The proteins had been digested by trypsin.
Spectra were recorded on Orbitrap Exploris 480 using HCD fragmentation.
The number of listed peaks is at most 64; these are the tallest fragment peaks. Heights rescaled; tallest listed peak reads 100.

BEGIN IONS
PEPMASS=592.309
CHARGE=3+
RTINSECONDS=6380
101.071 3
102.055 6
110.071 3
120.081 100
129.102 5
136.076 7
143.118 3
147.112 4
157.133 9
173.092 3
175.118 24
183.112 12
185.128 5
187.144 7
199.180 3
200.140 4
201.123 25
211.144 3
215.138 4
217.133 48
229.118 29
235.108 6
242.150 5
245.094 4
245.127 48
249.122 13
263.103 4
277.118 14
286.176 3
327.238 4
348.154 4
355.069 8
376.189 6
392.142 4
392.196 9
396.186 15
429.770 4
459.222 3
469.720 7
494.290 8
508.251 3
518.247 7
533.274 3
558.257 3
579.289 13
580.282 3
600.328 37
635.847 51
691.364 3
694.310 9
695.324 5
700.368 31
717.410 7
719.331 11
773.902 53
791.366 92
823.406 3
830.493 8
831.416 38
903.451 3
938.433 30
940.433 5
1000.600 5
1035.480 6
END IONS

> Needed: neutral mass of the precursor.
Computed: 1773.905 Da. Method: (m/z − 1.00728) × 3.

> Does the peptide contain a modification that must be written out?
No, none.

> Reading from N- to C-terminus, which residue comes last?
That is arginine (R).

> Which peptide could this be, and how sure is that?
LDFEAPDEVRFPALR, probability 99%

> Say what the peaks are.
| m/z | ion |
|---|---|
| 102.055 | imm(E) |
| 120.081 | imm(F) |
| 157.133 | internal-AL-CO |
| 175.118 | y1 |
| 185.128 | internal-AL |
| 201.123 | a2 |
| 229.118 | b2 |
| 235.108 | internal-DF-CO |
| 249.122 | internal-FE-CO |
| 263.103 | internal-DF |
| 277.118 | internal-FE |
| 348.154 | internal-FEA |
| 376.189 | b3 |
| 392.142 | internal-DFE |
| 429.770 | y7 2+ |
| 494.290 | y8 2+ |
| 558.257 | b5-H2O |
| 600.328 | y10 2+ |
| 635.847 | y11 2+ |
| 691.364 | y12-H2O 2+ |
| 700.368 | y12 2+ |
| 773.902 | y13 2+ |
| 831.416 | y14 2+ |
Likely also present: FPFPDAFADR (2+, m/z 591.78): b2 245.127, b3 392.196, y4 508.251, y5 579.289, y6 694.310, y7 791.366, y8 938.433, y9 1035.480